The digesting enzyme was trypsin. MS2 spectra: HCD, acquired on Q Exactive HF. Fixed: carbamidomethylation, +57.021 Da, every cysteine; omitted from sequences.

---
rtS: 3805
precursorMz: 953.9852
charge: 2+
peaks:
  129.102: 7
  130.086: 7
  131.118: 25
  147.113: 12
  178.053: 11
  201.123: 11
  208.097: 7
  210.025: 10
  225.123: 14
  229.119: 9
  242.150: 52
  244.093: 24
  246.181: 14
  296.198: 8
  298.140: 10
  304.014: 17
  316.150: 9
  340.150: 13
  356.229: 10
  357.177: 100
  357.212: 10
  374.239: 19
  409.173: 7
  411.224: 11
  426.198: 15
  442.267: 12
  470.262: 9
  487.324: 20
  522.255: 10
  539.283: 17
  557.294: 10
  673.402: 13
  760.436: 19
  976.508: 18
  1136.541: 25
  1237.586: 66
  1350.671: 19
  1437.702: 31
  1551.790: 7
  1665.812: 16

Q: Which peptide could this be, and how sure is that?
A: LQDLSITCSESWLQVK
ID confidence: 99%

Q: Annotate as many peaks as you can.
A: 129.102 (y1-H2O); 130.086 (y1-NH3); 147.113 (y1); 201.123 (int(LS)); 225.123 (b2-NH3); 229.119 (int(DL)); 242.150 (b2); 244.093 (int(QD)); 246.181 (y2); 298.140 (int(DLS-H2O)); 316.150 (int(DLS)); 340.150 (b3-NH3); 356.229 (y3-H2O); 357.177 (b3); 357.212 (y3-NH3); 374.239 (y3); 442.267 (a4); 470.262 (b4); 487.324 (y4); 539.283 (b5-H2O); 557.294 (b5); 673.402 (y5); 760.436 (y6); 976.508 (y8); 1136.541 (y9); 1237.586 (y10); 1350.671 (y11); 1437.702 (y12); 1665.812 (y14)

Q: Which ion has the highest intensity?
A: The ion b3 accounts for m/z 357.177: the first 3 residues (LQD), charge 1+.